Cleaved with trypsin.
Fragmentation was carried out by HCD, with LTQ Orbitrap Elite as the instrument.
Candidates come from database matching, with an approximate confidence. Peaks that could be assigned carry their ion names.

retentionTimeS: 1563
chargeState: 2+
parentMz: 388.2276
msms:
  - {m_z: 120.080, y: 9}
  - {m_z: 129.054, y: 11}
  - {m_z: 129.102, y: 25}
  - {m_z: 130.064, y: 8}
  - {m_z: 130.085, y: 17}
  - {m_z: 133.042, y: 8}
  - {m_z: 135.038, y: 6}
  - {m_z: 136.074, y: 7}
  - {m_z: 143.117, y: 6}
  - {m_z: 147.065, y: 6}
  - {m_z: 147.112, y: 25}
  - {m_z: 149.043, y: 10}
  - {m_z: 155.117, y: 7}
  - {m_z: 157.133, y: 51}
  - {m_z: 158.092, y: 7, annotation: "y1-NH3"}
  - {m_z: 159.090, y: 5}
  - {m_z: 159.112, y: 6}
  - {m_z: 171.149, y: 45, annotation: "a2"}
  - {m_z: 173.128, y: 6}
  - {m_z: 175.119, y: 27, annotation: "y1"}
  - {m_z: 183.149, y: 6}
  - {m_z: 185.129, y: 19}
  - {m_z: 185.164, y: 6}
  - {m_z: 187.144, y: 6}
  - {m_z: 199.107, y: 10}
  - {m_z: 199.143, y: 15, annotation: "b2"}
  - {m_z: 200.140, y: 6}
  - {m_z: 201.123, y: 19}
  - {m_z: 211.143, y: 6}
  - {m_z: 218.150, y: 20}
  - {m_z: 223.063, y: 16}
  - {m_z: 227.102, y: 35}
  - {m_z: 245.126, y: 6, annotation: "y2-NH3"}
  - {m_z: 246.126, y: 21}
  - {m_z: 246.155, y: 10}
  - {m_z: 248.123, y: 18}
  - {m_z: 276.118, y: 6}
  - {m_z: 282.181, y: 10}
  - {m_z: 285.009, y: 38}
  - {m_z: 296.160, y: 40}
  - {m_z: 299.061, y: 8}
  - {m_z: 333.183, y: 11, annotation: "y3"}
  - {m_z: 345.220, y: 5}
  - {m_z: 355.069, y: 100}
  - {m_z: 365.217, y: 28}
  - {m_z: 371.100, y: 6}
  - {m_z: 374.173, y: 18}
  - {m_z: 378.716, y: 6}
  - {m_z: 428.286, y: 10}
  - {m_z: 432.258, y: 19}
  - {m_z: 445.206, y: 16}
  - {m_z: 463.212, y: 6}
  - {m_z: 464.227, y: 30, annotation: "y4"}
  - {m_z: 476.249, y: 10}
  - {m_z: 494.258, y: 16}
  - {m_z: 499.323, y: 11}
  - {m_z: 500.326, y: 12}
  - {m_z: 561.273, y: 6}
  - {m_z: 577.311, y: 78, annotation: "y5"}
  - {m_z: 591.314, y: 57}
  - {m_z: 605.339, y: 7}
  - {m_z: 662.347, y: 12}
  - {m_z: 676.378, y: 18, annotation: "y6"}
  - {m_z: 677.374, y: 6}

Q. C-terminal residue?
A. Arginine (R).

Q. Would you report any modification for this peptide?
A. Modifications to report: none.

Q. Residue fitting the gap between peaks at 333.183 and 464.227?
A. The gap equals 131.044 and corresponds to methionine (M), which has a residue mass of 131.040.

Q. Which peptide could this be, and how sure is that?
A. VVLMASR (95%)

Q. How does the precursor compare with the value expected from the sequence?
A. theoretical_mz=388.2284; error=-2.0 ppm.

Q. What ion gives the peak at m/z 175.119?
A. At m/z 175.119 the ion is y1, which denotes the last residue (R), charge 1+.

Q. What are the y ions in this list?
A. y1, y3, y4, y5 and y6.